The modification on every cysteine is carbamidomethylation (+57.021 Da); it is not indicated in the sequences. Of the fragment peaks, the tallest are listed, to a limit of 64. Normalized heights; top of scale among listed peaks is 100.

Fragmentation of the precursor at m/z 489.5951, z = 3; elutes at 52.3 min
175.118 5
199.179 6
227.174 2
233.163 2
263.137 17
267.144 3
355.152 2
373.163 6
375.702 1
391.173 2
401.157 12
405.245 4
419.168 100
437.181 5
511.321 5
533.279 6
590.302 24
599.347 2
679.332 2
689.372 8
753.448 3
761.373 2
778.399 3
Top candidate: QIHWNVVGPNFR
Probability correct: 90%
Modifications: none
Formula: C68H99N21O16
Share of listed intensity explained: 24%
Precursor neutral mass: 1465.763 Da
Order not fixed by the main ion series: Q1-N5, P9-F11
Assignments: 175.118 y1 | 533.279 y4 | 267.144 y4^2 | 590.302 y5 | 689.372 y6 | 679.332 b5 | 778.399 b6 | 761.373 b6-NH3

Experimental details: The digesting enzyme was trypsin. MS instrument: Q Exactive.